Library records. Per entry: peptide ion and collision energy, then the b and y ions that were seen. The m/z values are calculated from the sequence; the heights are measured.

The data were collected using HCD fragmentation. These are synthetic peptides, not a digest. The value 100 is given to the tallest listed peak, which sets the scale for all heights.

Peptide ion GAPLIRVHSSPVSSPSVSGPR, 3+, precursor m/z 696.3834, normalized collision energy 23
{129.0659, 3.9%} (b2)|{226.1186, 4.4%} (b3)|{339.2027, 2.8%} (b4)|
{350.1928, 9.9%} (y7^2+)|{416.2252, 2.7%} (y4)|{422.7612, 27.4%} (b8^2+)|
{452.2867, 3.2%} (b5)|{466.2773, 24.8%} (b9^2+)|{509.7932, 61.9%} (b10^2+)|
{535.2855, 100.0%} (y11^2+)|{558.3196, 9.6%} (b11^2+)|{578.8015, 16.5%} (y12^2+)|
{602.3256, 3.2%} (y6)|{607.8538, 66.0%} (b12^2+)|{622.3175, 9.2%} (y13^2+)|
{651.3699, 29.5%} (b13^2+)|{690.8469, 14.1%} (y14^2+)|{694.8859, 41.2%} (b14^2+)|
{699.3784, 83.2%} (y7)|{707.4563, 3.6%} (b7)|{786.4105, 31.3%} (y8)|
{818.4317, 14.3%} (y16^2+)|{844.5152, 14.2%} (b8)|{873.4424, 70.3%} (y9)|
{874.9738, 16.2%} (y17^2+)|{931.5157, 21.6%} (y18^2+)|{931.5472, 21.6%} (b9)|
{972.5109, 13.8%} (y10)|{980.0422, 33.0%} (y19^2+)|{1018.5792, 40.3%} (b10)|
{1069.5636, 46.0%} (y11)|{1156.5957, 16.7%} (y12)|{1243.6277, 11.5%} (y13)

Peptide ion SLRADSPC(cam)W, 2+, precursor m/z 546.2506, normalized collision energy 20
{201.1234, 2.0%} (b2)|{205.0972, 69.6%} (y1)|{315.6639, 0.3%} (b6^2+)|
{357.2245, 2.8%} (b3)|{364.1903, 10.2%} (b7^2+)|{365.1278, 7.7%} (y2)|
{428.2616, 0.9%} (b4)|{444.2056, 29.3%} (b8^2+)|{462.1806, 29.3%} (y3)|
{543.2885, 9.4%} (b5)|{549.2126, 6.0%} (y4)|{630.3206, 37.1%} (b6)|
{664.2396, 0.5%} (y5)|{727.3734, 3.5%} (b7)|{735.2767, 1.3%} (y6)|
{887.4040, 100.0%} (b8)|{891.3777, 3.8%} (y7)

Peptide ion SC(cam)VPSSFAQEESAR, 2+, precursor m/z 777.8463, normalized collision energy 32
{175.1190, 2.3%} (y1)|{246.1561, 1.0%} (y2)|{248.0699, 45.7%} (b2)|
{333.1881, 3.7%} (y3)|{347.1384, 8.1%} (b3)|{462.2307, 4.2%} (y4)|
{591.2733, 4.6%} (y5)|{604.7808, 23.3%} (y11^2+)|{654.3149, 3.4%} (y12^2+)|
{719.3318, 7.9%} (y6)|{790.3690, 12.1%} (y7)|{937.4374, 7.5%} (y8)|
{1024.4694, 10.5%} (y9)|{1093.4619, 1.0%} (b10)|{1111.5015, 12.6%} (y10)|
{1208.5542, 100.0%} (y11)|{1307.6227, 5.7%} (y12)

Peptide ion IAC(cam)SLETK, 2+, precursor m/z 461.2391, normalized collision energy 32
{147.1128, 10.0%} (y1)|{185.1284, 49.8%} (b2)|{245.6472, 0.3%} (y4^2+)|
{248.1605, 48.2%} (y2)|{289.1632, 0.2%} (y5^2+)|{345.1591, 5.8%} (b3)|
{369.1786, 14.4%} (y6^2+)|{377.2031, 21.7%} (y3)|{404.6971, 2.1%} (y7^2+)|
{432.1911, 4.1%} (b4)|{490.2871, 17.5%} (y4)|{577.3192, 45.2%} (y5)|
{737.3498, 95.4%} (y6)|{808.3869, 100.0%} (y7)

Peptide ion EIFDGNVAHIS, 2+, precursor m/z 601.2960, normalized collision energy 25
{106.0499, 1.8%} (y1)|{110.0706, 0.6%} (imm H)|{219.1339, 3.7%} (y2)|
{243.1339, 36.8%} (b2)|{356.1928, 15.3%} (y3)|{390.2024, 3.7%} (b3)|
{406.6985, 0.6%} (y8^2+)|{427.2299, 24.8%} (y4)|{480.2327, 36.0%} (y9^2+)|
{492.2327, 1.5%} (b9^2+)|{505.2293, 2.7%} (b4)|{526.2984, 12.9%} (y5)|
{536.7747, 2.9%} (y10^2+)|{548.7747, 0.5%} (b10^2+)|{640.3413, 7.6%} (y6)|
{676.2937, 1.0%} (b6)|{697.3628, 44.4%} (y7)|{775.3621, 1.2%} (b7)|
{812.3897, 56.4%} (y8)|{959.4581, 100.0%} (y9)|{983.4581, 1.5%} (b9)|
{1072.5422, 0.8%} (y10)

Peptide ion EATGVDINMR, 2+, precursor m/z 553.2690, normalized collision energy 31
{175.1190, 5.3%} (y1)|{201.0870, 11.3%} (b2)|{302.1347, 1.8%} (b3)|
{306.1594, 4.7%} (y2)|{359.1561, 1.7%} (b4)|{374.1945, 1.7%} (y6^2+)|
{420.2024, 17.3%} (y3)|{453.2291, 3.4%} (y8^2+)|{458.2245, 0.6%} (b5)|
{533.2864, 26.9%} (y4)|{648.3134, 100.0%} (y5)|{747.3818, 20.1%} (y6)|
{804.4033, 40.7%} (y7)|{905.4509, 30.1%} (y8)|{976.4880, 1.9%} (y9)

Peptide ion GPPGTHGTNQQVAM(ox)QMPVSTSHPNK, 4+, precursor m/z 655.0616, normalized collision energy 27
{147.1128, 1.3%} (y1)|{155.0815, 33.6%} (b2)|{252.1343, 2.0%} (b3)|
{358.2085, 12.7%} (y3)|{385.6932, 1.5%} (y7^2+)|{410.2034, 1.6%} (b5)|
{458.2164, 2.8%} (y12^3+)|{474.2201, 9.5%} (b10^2+)|{481.8955, 4.0%} (y13^3+)|
{483.7538, 31.4%} (y9^2+)|{495.2674, 3.4%} (y4)|{514.9183, 1.4%} (y14^3+)|
{538.2494, 19.3%} (b11^2+)|{547.2623, 2.9%} (b6)|{549.2740, 9.2%} (y10^2+)|
{582.2994, 3.0%} (y5)|{587.7836, 15.6%} (b12^2+)|{604.2838, 3.1%} (b7)|
{613.3033, 4.3%} (y11^2+)|{623.3022, 12.4%} (b13^2+)|{683.3471, 6.4%} (y6)|
{686.8210, 14.6%} (y12^2+)|{696.8199, 12.2%} (b14^2+)|{705.3315, 9.6%} (b8)|
{722.3396, 44.3%} (y13^2+)|{760.8492, 26.3%} (b15^2+)|{770.3792, 24.0%} (y7)|
{771.8738, 23.1%} (y14^2+)|{789.3707, 4.3%} (y22^3+)|{819.3744, 6.8%} (b9)|
{821.7216, 62.0%} (y23^3+)|{824.3779, 2.2%} (b24^3+)|{826.3694, 7.3%} (b16^2+)|
{835.9031, 9.6%} (y15^2+)|{869.4476, 5.7%} (y8)|{947.4330, 5.1%} (b10)|
{966.5003, 100.0%} (y9)|{1035.9884, 1.5%} (y19^2+)|{1075.4916, 7.2%} (b11)|
{1097.5408, 7.3%} (y10)|{1174.5599, 3.9%} (b12)|{1225.5994, 2.6%} (y11)|
{1245.5970, 1.5%} (b13)|{1372.6348, 1.5%} (y12)

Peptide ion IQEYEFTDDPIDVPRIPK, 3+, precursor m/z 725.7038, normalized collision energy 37
{147.1128, 4.9%} (y1)|{242.1499, 63.1%} (b2)|{244.1656, 26.9%} (y2)|
{305.7054, 3.5%} (y5^2+)|{355.2396, 2.2%} (y6^2+)|{357.2496, 3.3%} (y3)|
{371.1925, 23.7%} (b3)|{469.2951, 2.3%} (y8^2+)|{513.3508, 5.9%} (y4)|
{517.8215, 24.1%} (y9^2+)|{534.2559, 1.9%} (b4)|{575.3350, 5.2%} (y10^2+)|
{610.4035, 100.0%} (y5)|{632.8484, 2.4%} (y11^2+)|{663.2985, 3.8%} (b5)|
{683.3723, 2.9%} (y12^2+)|{709.4719, 82.5%} (y6)|{756.9065, 3.8%} (y13^2+)|
{810.3668, 1.0%} (b6)|{821.4278, 1.6%} (y14^2+)|{824.4988, 63.7%} (y7)|
{937.5829, 17.2%} (y8)|{1034.6357, 95.8%} (y9)|{1141.4684, 0.9%} (b9)|
{1149.6626, 12.2%} (y10)|{1264.6896, 10.7%} (y11)|{1365.7373, 9.2%} (y12)|
{1512.8057, 4.4%} (y13)|{1641.8483, 1.3%} (y14)

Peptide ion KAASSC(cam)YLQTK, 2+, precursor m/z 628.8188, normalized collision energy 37
{147.1128, 100.0%} (y1)|{200.1394, 24.2%} (b2)|{248.1605, 71.1%} (y2)|
{271.1765, 19.8%} (b3)|{358.2085, 51.9%} (b4)|{376.2191, 36.6%} (y3)|
{489.3031, 34.7%} (y4)|{605.2712, 27.2%} (b6)|{768.3345, 49.8%} (b7)|
{881.4186, 40.6%} (b8)|{899.4291, 31.1%} (y7)|{986.4612, 38.8%} (y8)|
{1009.4772, 37.4%} (b9)|{1057.4983, 45.8%} (y9)|{1128.5354, 43.6%} (y10)

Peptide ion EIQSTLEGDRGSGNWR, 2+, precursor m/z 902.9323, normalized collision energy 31
{175.1190, 52.0%} (y1)|{243.1339, 7.5%} (b2)|{361.1983, 10.5%} (y2)|
{371.1925, 22.5%} (b3)|{458.2245, 8.8%} (b4)|{502.7365, 76.7%} (y9^2+)|
{532.2626, 9.7%} (y4)|{559.2722, 7.1%} (b5)|{567.2578, 7.6%} (y10^2+)|
{623.7998, 10.0%} (y11^2+)|{674.3237, 9.2%} (y12^2+)|{676.3162, 38.8%} (y6)|
{717.8397, 9.8%} (y13^2+)|{781.8690, 11.2%} (y14^2+)|{832.4172, 72.4%} (y7)|
{838.4109, 100.0%} (y15^2+)|{973.4473, 7.9%} (b9)|{1004.4656, 19.4%} (y9)|
{1129.5483, 9.5%} (b10)|{1330.6233, 17.2%} (b13)|{1444.6663, 7.4%} (b14)